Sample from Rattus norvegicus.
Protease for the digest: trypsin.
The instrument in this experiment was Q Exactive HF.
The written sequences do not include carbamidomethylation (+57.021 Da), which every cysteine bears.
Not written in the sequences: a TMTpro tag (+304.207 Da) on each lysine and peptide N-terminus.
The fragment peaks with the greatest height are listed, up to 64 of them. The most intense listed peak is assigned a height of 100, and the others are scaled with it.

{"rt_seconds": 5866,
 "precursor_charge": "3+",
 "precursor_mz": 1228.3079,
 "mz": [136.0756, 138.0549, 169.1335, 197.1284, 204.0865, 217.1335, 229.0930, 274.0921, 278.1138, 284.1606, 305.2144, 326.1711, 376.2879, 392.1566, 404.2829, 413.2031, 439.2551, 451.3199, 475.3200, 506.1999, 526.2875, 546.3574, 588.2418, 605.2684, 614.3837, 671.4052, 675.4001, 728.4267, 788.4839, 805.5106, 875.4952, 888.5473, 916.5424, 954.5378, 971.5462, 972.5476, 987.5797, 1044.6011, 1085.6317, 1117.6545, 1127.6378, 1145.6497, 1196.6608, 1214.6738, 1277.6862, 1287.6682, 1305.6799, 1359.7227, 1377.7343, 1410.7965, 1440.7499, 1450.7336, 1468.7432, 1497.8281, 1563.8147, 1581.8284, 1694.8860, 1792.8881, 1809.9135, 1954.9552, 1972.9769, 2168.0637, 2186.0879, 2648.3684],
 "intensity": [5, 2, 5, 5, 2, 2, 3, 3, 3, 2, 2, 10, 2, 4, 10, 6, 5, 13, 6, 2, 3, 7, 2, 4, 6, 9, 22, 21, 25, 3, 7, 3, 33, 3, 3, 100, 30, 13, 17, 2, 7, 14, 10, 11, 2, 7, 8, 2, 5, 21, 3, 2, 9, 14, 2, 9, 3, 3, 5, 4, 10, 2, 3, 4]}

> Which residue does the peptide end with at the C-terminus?
Residue: lysine (K).

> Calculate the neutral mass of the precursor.
It is 3681.902 Da, since (m/z − 1.00728) × 3 gives that value.

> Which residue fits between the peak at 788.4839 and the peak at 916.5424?
A gap of 128.0585 fits glutamine (Q), residue mass 128.0586.

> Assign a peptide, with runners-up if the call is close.
VAAELQAGTCYINNYNVSPVELPFGGYK [confident]

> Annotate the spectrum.
451.32 -> y1 +K, 614.38 -> y2 +Y, 671.41 -> y3 +G, 728.43 -> y4 +G, 875.50 -> y5 +F, 972.55 -> y6 +P, 1085.63 -> y7 +L, 1214.67 -> y8 +E, 1410.80 -> y10 +PV, 1497.83 -> y11 +S, 404.28 -> b1 +V, 475.32 -> b2 +A, 546.36 -> b3 +A, 675.40 -> b4 +E, 788.48 -> b5 +L, 916.54 -> b6 +Q, 987.58 -> b7 +A, 1044.60 -> b8 +G, 1145.65 -> b9 +T, 1305.68 -> b10 +C, 1468.74 -> b11 +Y, 1581.83 -> b12 +I, 1809.91 -> b14 +NN, 1972.98 -> b15 +Y, 2186.09 -> b17 +NV, 1196.66 -> y8-H2O, 1127.64 -> b9-H2O, 1287.67 -> b10-H2O, 1450.73 -> b11-H2O, 1563.81 -> b12-H2O, 1792.89 -> b14-NH3, 1954.96 -> b15-H2O, 2168.06 -> b17-H2O, 376.29 -> a1, 888.55 -> a6, 1117.65 -> a9, 1277.69 -> a10, 1440.75 -> a11, 169.13 -> internal PV-CO, 197.13 -> internal PV, 229.09 -> internal NN, 278.11 -> internal NY, 284.16 -> internal VSP, 326.17 -> internal PVE, 392.16 -> internal NNY, 413.20 -> internal SPVE, 439.26 -> internal PVEL, 506.20 -> internal NNYN, 136.08 -> Imm-Y, 305.21 -> intact tag